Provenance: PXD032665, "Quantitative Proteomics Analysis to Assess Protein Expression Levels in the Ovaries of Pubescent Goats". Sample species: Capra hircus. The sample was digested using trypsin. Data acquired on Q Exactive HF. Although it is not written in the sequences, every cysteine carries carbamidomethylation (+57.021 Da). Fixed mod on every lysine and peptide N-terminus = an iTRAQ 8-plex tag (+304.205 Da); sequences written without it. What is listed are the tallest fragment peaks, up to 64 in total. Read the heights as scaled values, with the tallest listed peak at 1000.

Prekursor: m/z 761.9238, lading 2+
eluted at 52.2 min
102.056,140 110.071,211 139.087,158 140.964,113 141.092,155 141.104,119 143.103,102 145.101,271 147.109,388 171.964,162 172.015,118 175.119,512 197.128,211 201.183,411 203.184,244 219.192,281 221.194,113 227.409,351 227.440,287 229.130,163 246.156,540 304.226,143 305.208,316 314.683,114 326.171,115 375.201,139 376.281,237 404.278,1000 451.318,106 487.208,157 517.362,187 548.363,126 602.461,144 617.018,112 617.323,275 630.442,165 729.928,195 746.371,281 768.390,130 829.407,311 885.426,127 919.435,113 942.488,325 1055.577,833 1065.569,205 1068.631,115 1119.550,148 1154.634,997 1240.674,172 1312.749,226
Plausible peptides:
1. VLLM(+15.99)ELEEAR [99%]
Mods: oxidation on M4 | Calculated monoisotopic mass: 1521.8379 Da | Matched intensity: 39% | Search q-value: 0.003 | Order not fixed by the main ion series: L6-E7
Explained peaks: 102.056 [immonium E], 175.119 [y1], 229.130 [y2-NH3], 246.156 [y2], 375.201 [y3], 376.281 [a1], 404.278 [b1], 487.208 [y4-NH3], 517.362 [b2], 602.461 [a3], 617.323 [y5], 630.442 [b3], 729.928 [prec-CH4SO^2+], 746.371 [y6], 829.407 [y7-CH4SO], 942.488 [y8-CH4SO], 1119.550 [y9]